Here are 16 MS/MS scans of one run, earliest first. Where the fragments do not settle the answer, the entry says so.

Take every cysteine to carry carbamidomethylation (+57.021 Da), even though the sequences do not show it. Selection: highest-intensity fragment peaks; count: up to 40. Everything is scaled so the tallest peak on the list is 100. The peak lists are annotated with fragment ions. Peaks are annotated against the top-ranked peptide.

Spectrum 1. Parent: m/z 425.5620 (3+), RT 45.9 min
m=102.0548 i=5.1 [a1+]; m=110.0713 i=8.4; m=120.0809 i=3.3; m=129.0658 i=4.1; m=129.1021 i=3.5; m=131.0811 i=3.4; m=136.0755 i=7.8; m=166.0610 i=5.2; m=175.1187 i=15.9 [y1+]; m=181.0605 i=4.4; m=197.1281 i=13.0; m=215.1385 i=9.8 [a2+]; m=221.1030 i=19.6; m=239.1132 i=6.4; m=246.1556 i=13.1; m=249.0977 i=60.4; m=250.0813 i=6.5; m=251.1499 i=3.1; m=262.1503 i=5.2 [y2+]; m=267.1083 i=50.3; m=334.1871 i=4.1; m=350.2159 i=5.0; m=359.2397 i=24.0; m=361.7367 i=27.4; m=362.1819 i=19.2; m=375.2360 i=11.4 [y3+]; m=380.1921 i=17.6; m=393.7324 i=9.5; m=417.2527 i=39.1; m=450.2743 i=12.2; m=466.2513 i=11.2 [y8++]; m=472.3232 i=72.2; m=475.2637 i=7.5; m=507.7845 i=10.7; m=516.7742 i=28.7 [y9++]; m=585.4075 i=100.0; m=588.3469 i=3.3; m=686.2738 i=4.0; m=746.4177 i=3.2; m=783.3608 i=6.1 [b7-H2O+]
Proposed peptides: {"EITGRDEVLSR": 0.90}
Modifications: none
Theoretical neutral mass: 1273.6626 Da
Another precursor seems to contribute: EHILLAR [z=2] - y2+ 246.1556, b2+ 267.1083, y3+ 359.2397, b3+ 380.1921, y4+ 472.3232, y5+ 585.4075

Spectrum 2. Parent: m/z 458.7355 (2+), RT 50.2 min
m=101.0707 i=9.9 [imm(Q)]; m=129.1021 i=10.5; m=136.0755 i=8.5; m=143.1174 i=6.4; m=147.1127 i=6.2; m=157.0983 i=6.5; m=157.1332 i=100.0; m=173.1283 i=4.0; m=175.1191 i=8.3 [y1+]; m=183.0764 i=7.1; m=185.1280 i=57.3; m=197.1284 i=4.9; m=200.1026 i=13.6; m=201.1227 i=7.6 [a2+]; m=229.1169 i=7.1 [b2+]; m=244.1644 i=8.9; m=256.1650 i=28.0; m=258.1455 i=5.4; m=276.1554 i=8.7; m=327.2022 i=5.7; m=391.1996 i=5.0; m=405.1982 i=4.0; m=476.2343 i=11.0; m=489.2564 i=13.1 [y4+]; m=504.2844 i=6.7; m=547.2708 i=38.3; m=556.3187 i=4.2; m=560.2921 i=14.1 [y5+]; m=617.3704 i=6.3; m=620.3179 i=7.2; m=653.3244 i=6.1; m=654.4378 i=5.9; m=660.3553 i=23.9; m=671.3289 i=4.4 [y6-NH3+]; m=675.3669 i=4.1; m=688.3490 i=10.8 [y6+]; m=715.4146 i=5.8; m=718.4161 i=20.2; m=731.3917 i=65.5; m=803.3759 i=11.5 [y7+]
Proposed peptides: {"LDQAGAWR": 0.90}
Modifications: none
Theoretical neutral mass: 915.4563 Da
Another precursor seems to contribute: AQTLLM(+15.99)PK [z=2] - y1+ 147.1127, b2+ 200.1026, y2+ 244.1644, y3+ 391.1996, y4+ 504.2844, y5+ 617.3704, y6+ 718.4161

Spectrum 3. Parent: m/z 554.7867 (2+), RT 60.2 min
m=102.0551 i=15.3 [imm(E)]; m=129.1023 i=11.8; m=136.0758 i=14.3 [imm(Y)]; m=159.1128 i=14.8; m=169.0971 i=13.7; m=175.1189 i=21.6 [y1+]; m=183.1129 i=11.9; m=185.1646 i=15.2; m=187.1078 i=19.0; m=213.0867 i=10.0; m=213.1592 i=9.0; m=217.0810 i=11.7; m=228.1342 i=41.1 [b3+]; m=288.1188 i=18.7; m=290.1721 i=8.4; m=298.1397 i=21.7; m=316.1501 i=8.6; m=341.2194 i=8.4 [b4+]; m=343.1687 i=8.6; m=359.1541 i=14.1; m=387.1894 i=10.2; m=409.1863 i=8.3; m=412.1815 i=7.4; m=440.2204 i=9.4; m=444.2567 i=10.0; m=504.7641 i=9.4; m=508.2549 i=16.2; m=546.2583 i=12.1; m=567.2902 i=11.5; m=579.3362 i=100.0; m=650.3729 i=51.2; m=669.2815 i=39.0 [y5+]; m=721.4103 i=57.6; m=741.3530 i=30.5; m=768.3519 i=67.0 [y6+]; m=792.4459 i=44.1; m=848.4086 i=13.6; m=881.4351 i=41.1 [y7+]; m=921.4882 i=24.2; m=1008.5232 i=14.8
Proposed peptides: {"GAVIVDEYSR": 0.90}
Modifications: none
Theoretical neutral mass: 1107.5560 Da

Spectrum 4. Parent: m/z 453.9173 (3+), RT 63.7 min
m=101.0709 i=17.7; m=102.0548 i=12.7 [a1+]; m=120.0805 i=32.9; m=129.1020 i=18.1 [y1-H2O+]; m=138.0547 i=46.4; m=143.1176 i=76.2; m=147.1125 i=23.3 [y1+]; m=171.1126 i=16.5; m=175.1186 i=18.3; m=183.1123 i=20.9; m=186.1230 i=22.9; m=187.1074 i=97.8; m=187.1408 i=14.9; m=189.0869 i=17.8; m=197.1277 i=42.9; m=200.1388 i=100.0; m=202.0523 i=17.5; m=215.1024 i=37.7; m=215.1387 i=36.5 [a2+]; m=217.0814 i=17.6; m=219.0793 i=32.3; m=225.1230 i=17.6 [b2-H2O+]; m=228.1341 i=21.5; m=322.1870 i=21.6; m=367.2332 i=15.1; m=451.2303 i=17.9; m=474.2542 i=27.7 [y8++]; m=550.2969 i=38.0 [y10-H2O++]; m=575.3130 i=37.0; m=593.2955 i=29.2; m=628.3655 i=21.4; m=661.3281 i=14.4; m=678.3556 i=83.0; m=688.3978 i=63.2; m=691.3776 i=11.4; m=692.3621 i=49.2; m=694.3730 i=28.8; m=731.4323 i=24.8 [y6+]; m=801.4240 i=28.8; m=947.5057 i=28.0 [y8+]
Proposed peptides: {"ELGISEDEVIKK": 0.90}
Modifications: none
Theoretical neutral mass: 1358.7293 Da

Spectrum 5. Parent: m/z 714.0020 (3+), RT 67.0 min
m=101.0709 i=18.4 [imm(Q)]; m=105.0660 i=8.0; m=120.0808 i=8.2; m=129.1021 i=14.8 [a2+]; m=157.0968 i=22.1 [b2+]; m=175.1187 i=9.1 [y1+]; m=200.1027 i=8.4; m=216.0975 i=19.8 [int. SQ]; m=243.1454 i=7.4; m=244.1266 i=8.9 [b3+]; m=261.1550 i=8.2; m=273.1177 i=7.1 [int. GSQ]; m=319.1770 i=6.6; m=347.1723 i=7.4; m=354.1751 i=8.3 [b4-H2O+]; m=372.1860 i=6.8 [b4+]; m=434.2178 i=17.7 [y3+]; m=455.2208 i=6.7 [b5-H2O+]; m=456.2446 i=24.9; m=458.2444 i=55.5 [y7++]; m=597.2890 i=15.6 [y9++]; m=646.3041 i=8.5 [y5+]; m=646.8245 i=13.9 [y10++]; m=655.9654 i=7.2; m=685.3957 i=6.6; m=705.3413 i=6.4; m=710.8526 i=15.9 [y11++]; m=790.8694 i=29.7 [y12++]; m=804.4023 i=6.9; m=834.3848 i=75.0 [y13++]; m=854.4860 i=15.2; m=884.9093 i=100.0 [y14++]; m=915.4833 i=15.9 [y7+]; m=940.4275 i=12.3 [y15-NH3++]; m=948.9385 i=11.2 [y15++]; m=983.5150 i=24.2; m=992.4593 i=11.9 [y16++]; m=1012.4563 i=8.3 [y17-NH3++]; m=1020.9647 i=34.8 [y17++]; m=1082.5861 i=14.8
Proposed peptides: {"VGSQTSCQVYDLRPDVCR": 0.99}
Modifications: only the fixed ones
Theoretical neutral mass: 2138.9837 Da
From protein: YkgJ family cysteine cluster protein (pRL90129A, Q1M8U2)
Protein positions: 62-79
Organism: Rhizobium johnstonii
Another precursor seems to contribute: AGAFVEGTDIHALK [z=2] - b3+ 200.1027, b4+ 347.1723, y9+ 983.5150, y10+ 1082.5861

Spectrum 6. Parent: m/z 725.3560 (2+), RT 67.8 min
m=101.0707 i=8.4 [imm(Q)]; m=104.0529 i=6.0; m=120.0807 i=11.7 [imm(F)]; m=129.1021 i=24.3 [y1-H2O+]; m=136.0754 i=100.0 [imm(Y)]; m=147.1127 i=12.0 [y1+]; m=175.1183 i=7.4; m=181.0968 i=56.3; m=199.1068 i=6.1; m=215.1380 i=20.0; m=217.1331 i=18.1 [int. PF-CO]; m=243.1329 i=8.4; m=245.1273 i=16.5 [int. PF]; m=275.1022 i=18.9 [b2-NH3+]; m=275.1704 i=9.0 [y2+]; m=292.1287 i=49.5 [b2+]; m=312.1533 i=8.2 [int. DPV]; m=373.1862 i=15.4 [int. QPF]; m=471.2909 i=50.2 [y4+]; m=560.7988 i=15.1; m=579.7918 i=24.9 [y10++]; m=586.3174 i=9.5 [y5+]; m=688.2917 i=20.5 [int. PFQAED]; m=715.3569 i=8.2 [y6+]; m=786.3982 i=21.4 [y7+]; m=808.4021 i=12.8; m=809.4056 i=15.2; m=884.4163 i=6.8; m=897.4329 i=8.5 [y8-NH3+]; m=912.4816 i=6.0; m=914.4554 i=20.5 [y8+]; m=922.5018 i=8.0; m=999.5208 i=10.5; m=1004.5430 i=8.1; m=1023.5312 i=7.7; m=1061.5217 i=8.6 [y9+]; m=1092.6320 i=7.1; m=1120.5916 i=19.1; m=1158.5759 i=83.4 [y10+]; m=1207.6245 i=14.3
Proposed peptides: {"YQPFQAEDPVQK": 0.99}
Modifications: none
Theoretical neutral mass: 1448.6936 Da

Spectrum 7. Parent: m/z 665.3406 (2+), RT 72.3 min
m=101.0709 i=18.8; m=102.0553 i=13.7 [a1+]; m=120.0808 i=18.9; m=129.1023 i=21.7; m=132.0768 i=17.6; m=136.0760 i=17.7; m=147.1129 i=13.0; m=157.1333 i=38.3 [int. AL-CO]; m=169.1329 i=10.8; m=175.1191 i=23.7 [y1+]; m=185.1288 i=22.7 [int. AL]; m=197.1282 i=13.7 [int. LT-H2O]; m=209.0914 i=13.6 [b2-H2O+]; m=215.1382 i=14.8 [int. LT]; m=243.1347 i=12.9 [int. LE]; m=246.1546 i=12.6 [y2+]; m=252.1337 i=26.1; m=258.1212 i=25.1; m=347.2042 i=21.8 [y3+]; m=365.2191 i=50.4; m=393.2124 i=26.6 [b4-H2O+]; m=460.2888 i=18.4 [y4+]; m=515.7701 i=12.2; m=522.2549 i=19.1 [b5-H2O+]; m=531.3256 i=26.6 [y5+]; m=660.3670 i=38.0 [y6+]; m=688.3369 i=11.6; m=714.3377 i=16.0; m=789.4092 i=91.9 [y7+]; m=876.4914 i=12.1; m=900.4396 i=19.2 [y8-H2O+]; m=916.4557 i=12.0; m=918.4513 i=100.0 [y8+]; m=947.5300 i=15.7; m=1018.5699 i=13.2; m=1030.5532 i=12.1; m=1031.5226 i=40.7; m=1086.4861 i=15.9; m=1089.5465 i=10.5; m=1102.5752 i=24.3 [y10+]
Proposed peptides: {"EPALEEEALTAR with an M+1 precursor": 0.90}
Modifications: none
Theoretical neutral mass: 1327.6620 Da

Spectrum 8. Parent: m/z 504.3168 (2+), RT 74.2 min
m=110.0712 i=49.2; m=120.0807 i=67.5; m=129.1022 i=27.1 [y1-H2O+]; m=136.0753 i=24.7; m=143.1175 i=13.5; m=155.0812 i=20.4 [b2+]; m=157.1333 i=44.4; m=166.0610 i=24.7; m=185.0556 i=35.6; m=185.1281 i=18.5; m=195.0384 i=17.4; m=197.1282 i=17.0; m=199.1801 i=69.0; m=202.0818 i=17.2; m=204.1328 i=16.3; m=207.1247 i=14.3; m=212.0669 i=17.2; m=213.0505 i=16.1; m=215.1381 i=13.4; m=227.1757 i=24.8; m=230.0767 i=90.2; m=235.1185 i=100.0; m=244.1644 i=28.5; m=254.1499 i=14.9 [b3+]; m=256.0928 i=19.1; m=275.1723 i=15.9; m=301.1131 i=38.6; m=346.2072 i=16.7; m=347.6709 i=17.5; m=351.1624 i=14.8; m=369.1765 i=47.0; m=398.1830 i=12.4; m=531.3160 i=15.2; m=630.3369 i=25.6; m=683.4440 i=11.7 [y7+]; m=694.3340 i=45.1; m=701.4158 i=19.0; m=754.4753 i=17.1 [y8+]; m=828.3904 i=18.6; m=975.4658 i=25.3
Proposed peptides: {"GPVAIAAPALK": 0.90}
Modifications: none
Theoretical neutral mass: 1006.6175 Da
From protein: Homoserine dehydrogenase (hom2, Q1M9E6)
Protein positions: 129-139
Organism: Rhizobium johnstonii
Another precursor seems to contribute: DNAILIPHYFSGNSHAAGK [z=4] - y2+ 204.1328, b2+ 230.0767, y3+ 275.1723, b3+ 301.1131, y4+ 346.2072, y9+ 828.3904, y10+ 975.4658

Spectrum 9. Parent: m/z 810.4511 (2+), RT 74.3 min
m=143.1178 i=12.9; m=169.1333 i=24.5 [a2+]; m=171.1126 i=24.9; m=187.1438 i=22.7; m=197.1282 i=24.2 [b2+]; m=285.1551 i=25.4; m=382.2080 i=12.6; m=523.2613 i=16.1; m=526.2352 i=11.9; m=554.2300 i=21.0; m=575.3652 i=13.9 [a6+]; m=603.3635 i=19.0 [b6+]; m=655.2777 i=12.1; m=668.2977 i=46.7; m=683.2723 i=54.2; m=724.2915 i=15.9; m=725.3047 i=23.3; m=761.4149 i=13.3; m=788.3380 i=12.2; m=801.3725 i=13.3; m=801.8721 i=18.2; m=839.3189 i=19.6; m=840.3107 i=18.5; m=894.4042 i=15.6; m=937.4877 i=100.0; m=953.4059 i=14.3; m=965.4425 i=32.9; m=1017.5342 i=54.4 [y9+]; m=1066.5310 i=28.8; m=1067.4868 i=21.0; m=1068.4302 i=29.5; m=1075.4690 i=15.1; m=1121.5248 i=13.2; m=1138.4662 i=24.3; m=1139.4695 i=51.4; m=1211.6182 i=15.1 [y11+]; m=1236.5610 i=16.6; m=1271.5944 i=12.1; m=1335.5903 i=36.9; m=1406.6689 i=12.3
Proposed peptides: {"VPVLGHPAATLEPYR": 0.60}
Another precursor seems to contribute: VANPVADLDGDEM(+15.99)TR [z=2] - b2+ 171.1126, b3+ 285.1551, b4+ 382.2080, y6+ 724.2915, y7+ 839.3189, y10+ 1138.4662

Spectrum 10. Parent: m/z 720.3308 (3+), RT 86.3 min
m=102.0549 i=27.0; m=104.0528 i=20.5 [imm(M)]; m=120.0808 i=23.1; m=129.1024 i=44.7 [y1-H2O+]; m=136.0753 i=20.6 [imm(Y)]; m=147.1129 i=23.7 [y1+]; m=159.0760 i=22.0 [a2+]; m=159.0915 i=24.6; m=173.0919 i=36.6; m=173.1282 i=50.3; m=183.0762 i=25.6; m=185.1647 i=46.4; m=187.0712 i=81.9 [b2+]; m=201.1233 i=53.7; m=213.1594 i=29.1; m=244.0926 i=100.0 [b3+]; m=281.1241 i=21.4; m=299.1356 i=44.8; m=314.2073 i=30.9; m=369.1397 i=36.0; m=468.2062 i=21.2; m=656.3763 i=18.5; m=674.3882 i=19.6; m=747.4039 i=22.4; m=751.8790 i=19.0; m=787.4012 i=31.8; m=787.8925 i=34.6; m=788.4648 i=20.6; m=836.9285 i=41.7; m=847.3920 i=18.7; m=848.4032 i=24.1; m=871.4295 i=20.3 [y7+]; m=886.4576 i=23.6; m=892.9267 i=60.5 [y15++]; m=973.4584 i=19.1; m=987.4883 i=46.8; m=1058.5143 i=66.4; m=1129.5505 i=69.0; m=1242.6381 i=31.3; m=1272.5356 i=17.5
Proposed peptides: {"ADGMPTYHMANVIDDHLMK": 0.90}
Modifications: none
Theoretical neutral mass: 2157.9646 Da

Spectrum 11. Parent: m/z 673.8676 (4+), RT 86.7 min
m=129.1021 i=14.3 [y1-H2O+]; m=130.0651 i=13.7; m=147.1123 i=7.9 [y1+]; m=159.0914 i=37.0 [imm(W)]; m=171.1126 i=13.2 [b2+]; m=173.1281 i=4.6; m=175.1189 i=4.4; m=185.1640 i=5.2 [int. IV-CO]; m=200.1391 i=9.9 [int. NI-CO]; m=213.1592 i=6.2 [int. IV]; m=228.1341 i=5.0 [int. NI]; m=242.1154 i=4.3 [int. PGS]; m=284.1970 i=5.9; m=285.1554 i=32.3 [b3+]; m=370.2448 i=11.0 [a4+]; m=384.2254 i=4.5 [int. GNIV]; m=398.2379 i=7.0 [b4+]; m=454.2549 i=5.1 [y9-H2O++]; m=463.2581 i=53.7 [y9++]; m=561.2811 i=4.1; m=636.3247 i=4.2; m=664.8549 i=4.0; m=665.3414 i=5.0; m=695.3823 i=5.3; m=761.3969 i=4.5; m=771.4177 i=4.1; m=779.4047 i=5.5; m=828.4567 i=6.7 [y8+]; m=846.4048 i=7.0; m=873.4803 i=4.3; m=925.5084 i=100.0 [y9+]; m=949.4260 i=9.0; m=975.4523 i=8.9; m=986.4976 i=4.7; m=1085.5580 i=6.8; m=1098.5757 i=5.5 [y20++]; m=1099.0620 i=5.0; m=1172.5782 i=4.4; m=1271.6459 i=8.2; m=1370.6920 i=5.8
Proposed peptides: {"IGNIVTNGPYKPVEWVPGSHVTTVK": 0.90}
Modifications: none
Theoretical neutral mass: 2691.4384 Da

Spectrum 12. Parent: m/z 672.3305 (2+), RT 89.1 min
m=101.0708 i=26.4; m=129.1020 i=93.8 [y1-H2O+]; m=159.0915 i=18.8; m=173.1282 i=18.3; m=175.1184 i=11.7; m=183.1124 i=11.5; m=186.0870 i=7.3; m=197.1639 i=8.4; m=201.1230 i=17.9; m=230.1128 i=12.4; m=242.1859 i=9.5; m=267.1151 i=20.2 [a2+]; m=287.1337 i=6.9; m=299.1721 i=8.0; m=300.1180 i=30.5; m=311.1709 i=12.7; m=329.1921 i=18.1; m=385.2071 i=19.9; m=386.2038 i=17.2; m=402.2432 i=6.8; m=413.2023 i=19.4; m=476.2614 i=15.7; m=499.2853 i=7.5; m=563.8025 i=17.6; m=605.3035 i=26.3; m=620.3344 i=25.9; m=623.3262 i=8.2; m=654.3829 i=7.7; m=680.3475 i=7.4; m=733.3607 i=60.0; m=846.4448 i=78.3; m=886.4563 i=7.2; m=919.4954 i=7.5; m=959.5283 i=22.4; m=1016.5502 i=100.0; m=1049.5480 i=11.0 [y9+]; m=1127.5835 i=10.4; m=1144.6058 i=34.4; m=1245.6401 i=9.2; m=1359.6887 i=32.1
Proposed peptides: {"MYSYVVDELPK": 0.60}
Another precursor seems to contribute: VTQGLLQEFGPR [z=2] - y1+ 175.1184, b2+ 201.1230, y3+ 329.1921, b4+ 386.2038, y4+ 476.2614, b5+ 499.2853, y5+ 605.3035, y6+ 733.3607, y7+ 846.4448, y8+ 959.5283, y9+ 1016.5502, y10+ 1144.6058

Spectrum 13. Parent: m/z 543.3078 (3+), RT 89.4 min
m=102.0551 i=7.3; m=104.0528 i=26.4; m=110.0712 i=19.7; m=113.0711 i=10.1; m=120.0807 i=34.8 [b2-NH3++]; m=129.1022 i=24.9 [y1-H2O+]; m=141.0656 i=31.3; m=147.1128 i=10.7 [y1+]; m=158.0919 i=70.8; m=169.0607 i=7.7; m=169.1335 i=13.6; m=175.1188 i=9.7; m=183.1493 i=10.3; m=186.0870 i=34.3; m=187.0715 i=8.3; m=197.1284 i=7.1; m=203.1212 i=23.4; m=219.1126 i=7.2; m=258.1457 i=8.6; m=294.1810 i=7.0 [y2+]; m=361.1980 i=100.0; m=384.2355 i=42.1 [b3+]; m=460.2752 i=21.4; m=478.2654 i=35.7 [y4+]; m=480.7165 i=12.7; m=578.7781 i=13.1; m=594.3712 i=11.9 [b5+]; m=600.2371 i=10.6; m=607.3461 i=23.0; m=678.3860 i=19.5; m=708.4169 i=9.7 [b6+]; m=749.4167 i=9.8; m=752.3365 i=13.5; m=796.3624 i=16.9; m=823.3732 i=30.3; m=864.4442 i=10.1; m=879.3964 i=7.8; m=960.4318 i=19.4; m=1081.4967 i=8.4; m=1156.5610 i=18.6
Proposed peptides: {"RVQPINTDLIPSFK": 0.90}
Modifications: none
Theoretical neutral mass: 1626.9093 Da
Another precursor seems to contribute: MVKEFEDAAFALEK [z=3] - y4+ 460.2752, y5+ 607.3461, y6+ 678.3860, y7+ 749.4167, y8+ 864.4442, b7+ 879.3964

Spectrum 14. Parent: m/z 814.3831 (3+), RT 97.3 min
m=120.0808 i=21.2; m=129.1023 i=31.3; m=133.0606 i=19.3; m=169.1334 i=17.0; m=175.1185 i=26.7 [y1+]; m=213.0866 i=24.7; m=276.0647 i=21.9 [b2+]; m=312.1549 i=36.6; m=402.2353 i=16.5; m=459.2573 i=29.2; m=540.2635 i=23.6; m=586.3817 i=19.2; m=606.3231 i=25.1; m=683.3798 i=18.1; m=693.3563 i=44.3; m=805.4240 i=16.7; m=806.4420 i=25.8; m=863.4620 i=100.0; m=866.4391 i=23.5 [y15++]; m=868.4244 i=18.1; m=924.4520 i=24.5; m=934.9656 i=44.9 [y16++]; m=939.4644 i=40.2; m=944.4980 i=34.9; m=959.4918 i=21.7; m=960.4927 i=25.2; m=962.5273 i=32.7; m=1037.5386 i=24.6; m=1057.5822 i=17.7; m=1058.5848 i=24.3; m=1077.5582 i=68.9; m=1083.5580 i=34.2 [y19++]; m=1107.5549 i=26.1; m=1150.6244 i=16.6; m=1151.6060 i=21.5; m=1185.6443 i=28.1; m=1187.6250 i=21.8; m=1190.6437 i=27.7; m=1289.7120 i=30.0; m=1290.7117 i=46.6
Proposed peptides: {"DCPTVHAETLGDAIDRWDITR": 0.60}
Another precursor seems to contribute: ANKGNTGPQAPDVIDVGLSFGPSAK [z=3] - y4+ 402.2353, y5+ 459.2573, y6+ 606.3231, y7+ 693.3563, y8+ 806.4420, y9+ 863.4620, b9+ 868.4244, b10+ 939.4644, y10+ 962.5273, y11+ 1077.5582, y12+ 1190.6437, y13+ 1289.7120

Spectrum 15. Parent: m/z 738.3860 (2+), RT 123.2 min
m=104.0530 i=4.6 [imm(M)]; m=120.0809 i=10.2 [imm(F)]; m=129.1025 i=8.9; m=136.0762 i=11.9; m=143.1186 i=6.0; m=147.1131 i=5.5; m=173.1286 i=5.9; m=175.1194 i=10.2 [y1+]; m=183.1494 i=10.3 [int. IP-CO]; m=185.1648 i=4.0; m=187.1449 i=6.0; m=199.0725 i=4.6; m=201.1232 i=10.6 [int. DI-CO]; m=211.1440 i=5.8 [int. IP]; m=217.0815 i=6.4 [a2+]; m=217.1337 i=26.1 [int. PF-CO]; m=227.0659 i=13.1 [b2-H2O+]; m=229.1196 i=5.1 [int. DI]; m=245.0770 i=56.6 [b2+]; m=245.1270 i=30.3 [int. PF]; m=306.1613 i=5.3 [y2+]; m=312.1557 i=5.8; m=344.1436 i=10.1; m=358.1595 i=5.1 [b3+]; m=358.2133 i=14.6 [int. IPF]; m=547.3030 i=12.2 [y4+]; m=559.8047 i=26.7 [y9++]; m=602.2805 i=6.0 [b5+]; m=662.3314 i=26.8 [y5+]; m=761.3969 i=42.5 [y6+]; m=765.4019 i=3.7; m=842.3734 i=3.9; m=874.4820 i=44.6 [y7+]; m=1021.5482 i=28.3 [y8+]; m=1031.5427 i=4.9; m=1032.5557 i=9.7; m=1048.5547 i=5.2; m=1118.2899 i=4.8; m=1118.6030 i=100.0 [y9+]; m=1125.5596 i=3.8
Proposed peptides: {"EDIPFLVDQLMR": 0.99}
Modifications: none
Theoretical neutral mass: 1474.7490 Da

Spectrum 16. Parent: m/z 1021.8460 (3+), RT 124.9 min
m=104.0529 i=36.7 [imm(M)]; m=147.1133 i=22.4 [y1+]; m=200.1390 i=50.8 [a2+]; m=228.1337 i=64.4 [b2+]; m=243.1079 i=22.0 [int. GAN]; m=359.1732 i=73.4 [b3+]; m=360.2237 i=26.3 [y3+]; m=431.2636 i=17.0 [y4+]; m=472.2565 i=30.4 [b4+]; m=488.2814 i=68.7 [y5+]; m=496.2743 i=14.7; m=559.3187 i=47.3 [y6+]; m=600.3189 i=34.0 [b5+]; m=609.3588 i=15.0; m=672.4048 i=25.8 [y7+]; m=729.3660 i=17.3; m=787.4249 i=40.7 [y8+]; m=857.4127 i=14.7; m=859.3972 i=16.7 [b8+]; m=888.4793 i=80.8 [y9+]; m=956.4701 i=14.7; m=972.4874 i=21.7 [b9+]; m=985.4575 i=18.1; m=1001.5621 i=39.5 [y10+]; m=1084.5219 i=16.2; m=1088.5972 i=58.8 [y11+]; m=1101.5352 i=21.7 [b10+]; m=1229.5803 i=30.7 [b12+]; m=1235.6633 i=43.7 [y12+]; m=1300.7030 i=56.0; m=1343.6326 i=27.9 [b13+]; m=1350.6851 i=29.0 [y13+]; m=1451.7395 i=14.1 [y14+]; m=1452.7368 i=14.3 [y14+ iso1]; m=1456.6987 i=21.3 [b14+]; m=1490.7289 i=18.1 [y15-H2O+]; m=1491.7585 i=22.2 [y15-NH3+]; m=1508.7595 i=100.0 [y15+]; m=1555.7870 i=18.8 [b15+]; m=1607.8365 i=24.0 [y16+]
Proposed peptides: {"NLMLQGSDLEGANLVGTDFSLTDLAGANVK": 0.99}
Modifications: none
Theoretical neutral mass: 3062.5230 Da

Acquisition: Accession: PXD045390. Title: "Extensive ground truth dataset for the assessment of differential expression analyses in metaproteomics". Digestion of the proteins employed trypsin. MS instrument: Orbitrap Exploris 480 | fragmentation: HCD.